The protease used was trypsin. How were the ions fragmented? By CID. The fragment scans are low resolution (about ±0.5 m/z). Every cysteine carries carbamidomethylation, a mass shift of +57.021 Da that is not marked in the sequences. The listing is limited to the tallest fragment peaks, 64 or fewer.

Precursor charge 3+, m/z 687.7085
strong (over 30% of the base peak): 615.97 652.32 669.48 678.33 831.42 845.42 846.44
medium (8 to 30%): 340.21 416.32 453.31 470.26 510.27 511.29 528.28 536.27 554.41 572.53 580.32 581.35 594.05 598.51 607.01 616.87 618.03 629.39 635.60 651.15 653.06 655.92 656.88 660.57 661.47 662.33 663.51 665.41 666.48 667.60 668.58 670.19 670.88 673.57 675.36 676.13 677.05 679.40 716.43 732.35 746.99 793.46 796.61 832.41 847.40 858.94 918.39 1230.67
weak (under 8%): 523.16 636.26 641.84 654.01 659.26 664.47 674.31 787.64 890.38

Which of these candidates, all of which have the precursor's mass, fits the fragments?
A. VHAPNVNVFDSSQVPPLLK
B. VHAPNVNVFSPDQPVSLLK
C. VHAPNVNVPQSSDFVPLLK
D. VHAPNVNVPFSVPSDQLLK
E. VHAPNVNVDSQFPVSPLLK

Option C, VHAPNVNVPQSSDFVPLLK. A count of matched b and y ions gives 11 for A, 10 for B, 15 for C, 10 for D and 12 for E.

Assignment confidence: 0.99
Matched peaks:
m/z 416.32: b8++ or y7++
m/z 453.31: y4-NH3
m/z 470.26: y4
m/z 572.53: b11++
m/z 607.01: b12-H2O++ or y11-H2O++
m/z 615.97: y11++ or b12++
m/z 665.41: y12++
m/z 673.57: b13++
m/z 716.43: y6
m/z 732.35: b7
m/z 746.99: b14++
m/z 787.64: b15-H2O++
m/z 796.61: b15++
m/z 831.42: y7 or b8
m/z 845.42: b16++
m/z 918.39: y8
m/z 1230.67: y11 or b12